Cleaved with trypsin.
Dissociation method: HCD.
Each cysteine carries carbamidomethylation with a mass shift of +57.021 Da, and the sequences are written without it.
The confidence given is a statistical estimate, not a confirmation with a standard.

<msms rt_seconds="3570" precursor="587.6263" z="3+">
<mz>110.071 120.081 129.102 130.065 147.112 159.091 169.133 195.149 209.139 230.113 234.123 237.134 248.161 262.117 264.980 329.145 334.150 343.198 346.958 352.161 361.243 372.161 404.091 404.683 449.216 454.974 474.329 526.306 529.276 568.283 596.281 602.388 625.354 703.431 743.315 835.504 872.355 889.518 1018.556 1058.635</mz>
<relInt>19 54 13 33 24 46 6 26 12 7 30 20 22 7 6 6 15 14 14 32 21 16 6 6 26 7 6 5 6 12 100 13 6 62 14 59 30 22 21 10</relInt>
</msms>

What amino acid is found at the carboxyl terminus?
That is lysine (K).

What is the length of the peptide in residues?
Residue count: 14.

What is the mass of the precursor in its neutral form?
That works out to 1759.857 Da: (m/z − 1.00728) × 3.

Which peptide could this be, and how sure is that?
HVDPFM[+15.9949]EWTQIITK (0.99)

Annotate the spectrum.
{"y1 +K": 147.112, "y2 +T": 248.161, "y3 +I": 361.243, "y4 +I": 474.329, "y5 +Q": 602.388, "y6 +T": 703.431, "y7 +W": 889.518, "y8 +E": 1018.556, "b2 +HV": 237.134, "b3 +D": 352.161, "b4 +P": 449.216, "b5 +F": 596.281, "b6 +M[+15.9949]": 743.315, "b6++": 372.161, "b7 +E": 872.355, "y1-H2O": 129.102, "b3-H2O": 334.150, "a2": 209.139, "a5": 568.283, "internal TQ": 230.113, "internal TQI": 343.198, "internal WTQI": 529.276, "Imm-H": 110.071, "Imm-F": 120.081, "Imm-W": 159.091}

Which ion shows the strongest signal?
The annotation at m/z 596.281 is b5, which stands for the first 5 residues (HVDPF), charge 1+.

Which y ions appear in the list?
y1, y2, y3, y4, y5, y6, y7 and y8.